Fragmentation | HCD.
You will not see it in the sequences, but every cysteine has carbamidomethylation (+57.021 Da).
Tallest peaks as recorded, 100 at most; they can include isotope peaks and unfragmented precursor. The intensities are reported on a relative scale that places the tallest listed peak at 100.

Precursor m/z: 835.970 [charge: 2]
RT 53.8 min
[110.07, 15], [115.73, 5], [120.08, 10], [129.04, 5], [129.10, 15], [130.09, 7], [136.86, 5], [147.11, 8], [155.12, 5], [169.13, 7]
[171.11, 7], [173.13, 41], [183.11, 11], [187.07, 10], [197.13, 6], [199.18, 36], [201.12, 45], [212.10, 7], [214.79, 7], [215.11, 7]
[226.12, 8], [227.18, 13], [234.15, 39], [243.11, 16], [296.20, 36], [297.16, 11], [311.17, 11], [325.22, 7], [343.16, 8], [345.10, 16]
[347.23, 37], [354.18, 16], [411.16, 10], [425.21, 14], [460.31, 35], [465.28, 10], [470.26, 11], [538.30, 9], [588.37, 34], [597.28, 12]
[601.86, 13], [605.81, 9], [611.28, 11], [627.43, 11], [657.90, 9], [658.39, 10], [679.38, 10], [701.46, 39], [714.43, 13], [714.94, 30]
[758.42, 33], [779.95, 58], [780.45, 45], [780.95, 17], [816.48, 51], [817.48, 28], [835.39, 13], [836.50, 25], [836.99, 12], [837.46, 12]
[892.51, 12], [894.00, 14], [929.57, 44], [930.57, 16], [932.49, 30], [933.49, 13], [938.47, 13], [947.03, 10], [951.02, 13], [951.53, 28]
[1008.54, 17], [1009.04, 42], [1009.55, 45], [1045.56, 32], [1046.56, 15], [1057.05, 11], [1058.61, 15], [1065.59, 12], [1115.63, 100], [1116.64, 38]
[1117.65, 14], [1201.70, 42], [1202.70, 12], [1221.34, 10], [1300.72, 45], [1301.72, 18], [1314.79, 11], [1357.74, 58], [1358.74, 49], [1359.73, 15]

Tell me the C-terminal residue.
Lysine, symbol K.

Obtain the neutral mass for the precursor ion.
(m/z − 1.00728) × 2 = 1669.925 Da.

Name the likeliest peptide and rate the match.
LSIGGGAGEIDLQILSK (prob. 99%)

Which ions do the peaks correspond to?
ion	m/z
y1-H2O	129.10
y1-NH3	130.09
y1	147.11
IG internal	171.11
a2	173.13
b2-H2O	183.11
GE internal	187.07
IL-CO internal	199.18
b2	201.12
IL internal	227.18
y2	234.15
GGGA internal	243.11
b3-H2O	296.20
y3	347.23
y4	460.31
y8 2+	465.28
IDLQ internal	470.26
b7-H2O	538.30
y5	588.37
y14 2+	679.38
y6	701.46
y7	816.48
y7 13C	817.48
y8	929.57
y8 13C	930.57
y9	1058.61
y10	1115.63
y10 13C	1116.64
y10 13C2	1117.65
y13	1300.72
y14	1357.74
y14 13C	1358.74
y14 13C2	1359.73

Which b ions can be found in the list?
b2.

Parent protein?
Histamine N-methyltransferase (HNMT, P50135), residues 57 to 73.

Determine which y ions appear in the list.
y1, y2, y3, y4, y5, y6, y7, y8, y9, y10, y13 and y14.

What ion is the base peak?
m/z 1115.63 represents y10, namely the last 10 residues (GEIDLQILSK), charge 1+.